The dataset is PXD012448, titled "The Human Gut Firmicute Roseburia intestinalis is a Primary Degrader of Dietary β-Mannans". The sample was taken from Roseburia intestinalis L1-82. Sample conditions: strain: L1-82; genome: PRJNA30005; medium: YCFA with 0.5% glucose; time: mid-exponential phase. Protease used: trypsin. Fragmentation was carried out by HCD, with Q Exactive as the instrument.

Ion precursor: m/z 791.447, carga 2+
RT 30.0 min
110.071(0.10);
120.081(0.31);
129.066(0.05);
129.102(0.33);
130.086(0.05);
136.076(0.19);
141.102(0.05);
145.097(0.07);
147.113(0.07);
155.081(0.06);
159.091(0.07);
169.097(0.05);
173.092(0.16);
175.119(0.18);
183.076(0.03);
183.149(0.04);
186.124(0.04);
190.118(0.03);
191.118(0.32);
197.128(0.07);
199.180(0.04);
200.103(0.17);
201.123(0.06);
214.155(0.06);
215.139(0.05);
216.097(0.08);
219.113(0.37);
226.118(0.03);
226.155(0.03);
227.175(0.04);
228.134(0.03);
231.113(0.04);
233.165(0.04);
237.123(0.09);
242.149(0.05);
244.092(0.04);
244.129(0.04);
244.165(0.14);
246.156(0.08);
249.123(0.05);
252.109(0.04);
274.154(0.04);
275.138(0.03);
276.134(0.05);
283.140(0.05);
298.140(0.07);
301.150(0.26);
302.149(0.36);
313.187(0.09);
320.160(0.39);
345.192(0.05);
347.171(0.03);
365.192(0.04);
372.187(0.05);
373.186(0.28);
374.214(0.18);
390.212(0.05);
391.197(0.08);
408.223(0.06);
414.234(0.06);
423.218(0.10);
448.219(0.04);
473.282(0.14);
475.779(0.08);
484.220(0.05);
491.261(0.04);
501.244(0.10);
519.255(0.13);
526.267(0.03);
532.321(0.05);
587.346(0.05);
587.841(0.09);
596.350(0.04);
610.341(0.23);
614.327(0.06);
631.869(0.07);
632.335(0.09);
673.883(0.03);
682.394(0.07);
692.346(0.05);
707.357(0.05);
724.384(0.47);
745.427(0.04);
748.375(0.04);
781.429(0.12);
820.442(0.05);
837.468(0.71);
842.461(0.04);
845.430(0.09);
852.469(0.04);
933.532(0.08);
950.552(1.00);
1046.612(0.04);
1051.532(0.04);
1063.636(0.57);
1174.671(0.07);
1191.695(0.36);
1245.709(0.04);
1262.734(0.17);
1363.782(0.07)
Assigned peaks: y1+ +R = 175.119; y2+ +A = 246.156; y3+ +Q = 374.214; y4+ +V = 473.282; y5+ +H = 610.341; y6+ +N = 724.384; y7+ +I = 837.468; y8+ +I = 950.552; y8++ = 475.779; y9+ +I = 1063.636; y9++ = 532.321; y10+ +Q = 1191.695; y10++ = 596.350; y11+ +A = 1262.734; y11++ = 631.869; y12+ +T = 1363.782; y12++ = 682.394; b2+ +AF = 219.113; b3+ +T = 320.160; b4+ +A = 391.197; b5+ +Q = 519.255; b6+ +I = 632.335; b7+ +I = 745.427; y6-NH3+ = 707.357; y7-NH3+ = 820.442; y8-NH3+ = 933.532; y9-NH3+ = 1046.612; y10-NH3+ = 1174.671; y10-NH3++ = 587.841; y11-NH3+ = 1245.709; y12-NH3++ = 673.883; b3-H2O+ = 302.149; b4-H2O+ = 373.186; b5-H2O+ = 501.244; b6-H2O+ = 614.327; a2+ = 191.118; a5+ = 491.261; internal TA-CO = 145.097; internal TA-H2O = 155.081; internal TA = 173.092; internal II-CO = 199.180; internal AQ = 200.103; internal QI-CO = 214.155; internal II = 227.175; internal IN = 228.134; internal FT-H2O = 231.113; internal QI = 242.149; internal FT = 249.123; internal NH = 252.109; internal TAQ-H2O = 283.140; internal TAQ = 301.150; internal AQI = 313.187; internal INH = 365.192; internal TAQI = 414.234; internal FTAQ = 448.219; immonium H = 110.071; immonium F = 120.081
Shortlist:
1) AFTAQIIINHVQAR, 99%
Modified residues: none; Elemental formula: C71H116N22O19; Monoisotopic mass: 1580.8787 Da; Share of listed intensity explained: 76%; Bonds covered: 12 of 13; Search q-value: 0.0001; Neutral mass: 1580.879 Da; Order not shown by the fragments: A1-F2